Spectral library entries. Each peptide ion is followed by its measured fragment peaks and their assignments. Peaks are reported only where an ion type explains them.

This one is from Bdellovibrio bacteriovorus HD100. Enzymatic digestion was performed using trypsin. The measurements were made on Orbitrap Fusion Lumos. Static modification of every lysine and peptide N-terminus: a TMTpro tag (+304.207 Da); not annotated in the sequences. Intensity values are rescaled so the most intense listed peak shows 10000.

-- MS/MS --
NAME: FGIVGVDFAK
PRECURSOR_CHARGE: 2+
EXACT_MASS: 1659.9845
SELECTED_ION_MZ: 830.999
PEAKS
272.124 -> 310 int. GVD
305.214 -> 2826 cleaved tag
424.287 -> 2472 a1
451.319 -> 5837 y1
452.282 -> 6355 b1
509.303 -> 6668 b2
522.356 -> 2920 y2
594.392 -> 4262 a3
622.388 -> 10000 b3
669.424 -> 6823 y3
693.460 -> 785 a4
721.456 -> 6770 b4
778.476 -> 4110 b5
784.450 -> 5600 y4
821.992 -> 1238 parent-H2O++
849.548 -> 1142 a6
877.545 -> 3701 b6
883.522 -> 1643 y5
940.541 -> 8279 y6
992.572 -> 7858 b7
1039.609 -> 4707 y7
1111.641 -> 628 a8
1139.640 -> 2306 b8
1152.693 -> 634 y8
1209.714 -> 3421 y9
1210.677 -> 2360 b9
Chance of being right: 0.99

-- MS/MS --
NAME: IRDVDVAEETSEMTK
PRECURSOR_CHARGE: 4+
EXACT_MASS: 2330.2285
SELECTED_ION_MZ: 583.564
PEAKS
217.081 -> 605 int. SE
233.095 -> 606 int. MT
241.081 -> 323 int. EE-H2O
259.092 -> 303 int. EE
276.688 -> 828 y2++
305.213 -> 1188 cleaved tag
333.203 -> 427 y3-H2O++
345.217 -> 649 b3++
418.298 -> 307 b1
451.319 -> 8848 y1
452.263 -> 4504 b5++
501.798 -> 2988 b6++
537.316 -> 5352 b7++
552.366 -> 10000 y2
601.837 -> 9775 b8++
665.400 -> 1345 y3-H2O
666.358 -> 8579 b9++
683.407 -> 3196 y3
707.877 -> 4336 b10-H2O++
716.882 -> 2286 b10++
717.383 -> 2302 b10++ isotope
751.393 -> 5801 b11-H2O++
760.398 -> 1592 b11++
815.914 -> 2175 b12-H2O++
824.919 -> 2357 b12++
886.494 -> 432 b5-NH3
903.518 -> 1065 b5
985.563 -> 257 b6-NH3
1002.590 -> 414 b6
1056.605 -> 224 b7-NH3
1073.626 -> 473 b7
1202.666 -> 479 b8
1303.719 -> 231 a9
1331.706 -> 644 b9
Chance of being right: 0.99

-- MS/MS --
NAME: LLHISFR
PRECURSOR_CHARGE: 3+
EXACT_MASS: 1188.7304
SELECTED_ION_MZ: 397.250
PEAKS
110.071 -> 9102 immonium H
175.118 -> 1830 y1
207.112 -> 1114 int. SF-CO
223.155 -> 1094 int. LH-CO
235.106 -> 632 int. SF
251.150 -> 1149 int. LH
305.161 -> 1136 y2-NH3
305.213 -> 1603 cleaved tag
322.186 -> 658 y2
330.184 -> 1675 y5++
334.723 -> 665 b3++
390.303 -> 2384 a1
392.191 -> 643 y3-NH3
409.218 -> 6177 y3
418.298 -> 10000 b1
434.782 -> 142 b5++
503.387 -> 1061 a2
504.292 -> 410 y4-H2O
505.279 -> 347 y4-NH3
522.302 -> 7886 y4
531.381 -> 8330 b2
640.446 -> 286 a3
642.335 -> 298 y5-NH3
659.361 -> 2252 y5
668.443 -> 480 b3
755.416 -> 106 y6-NH3
772.444 -> 1217 y6
Chance of being right: 0.99

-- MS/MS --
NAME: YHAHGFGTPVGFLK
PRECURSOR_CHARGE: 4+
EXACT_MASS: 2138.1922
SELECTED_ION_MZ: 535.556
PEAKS
120.080 -> 4275 immonium F
254.150 -> 474 int. PVG
305.214 -> 958 cleaved tag
407.219 -> 1720 b4++
435.730 -> 2114 b5++
451.319 -> 10000 y1
468.276 -> 696 b1
537.775 -> 2247 b7++
564.403 -> 4004 y2
579.293 -> 8945 b8-H2O++
588.298 -> 3079 b8++
605.334 -> 980 b2
676.373 -> 1569 b3
686.360 -> 453 b10++
705.860 -> 312 b11-H2O++
714.869 -> 1099 b11++
768.492 -> 911 y4
813.431 -> 526 b4
1074.549 -> 131 b7
1157.578 -> 320 b8-H2O
Chance of being right: 0.99

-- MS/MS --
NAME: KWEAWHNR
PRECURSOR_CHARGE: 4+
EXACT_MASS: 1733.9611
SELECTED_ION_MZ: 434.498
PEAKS
159.091 -> 8256 immonium W
213.614 -> 2094 y3++
272.135 -> 1421 y2-NH3
289.161 -> 4155 y2
298.141 -> 1228 y4-NH3++
305.214 -> 3399 cleaved tag
369.261 -> 8239 b1++
409.193 -> 2737 y3-NH3
426.220 -> 10000 y3
462.300 -> 6220 b2++
526.822 -> 9409 b3++
612.299 -> 5483 y4
683.336 -> 3776 y5
794.371 -> 684 y6-H2O
812.380 -> 2841 y6
998.460 -> 1783 y7
Chance of being right: 0.99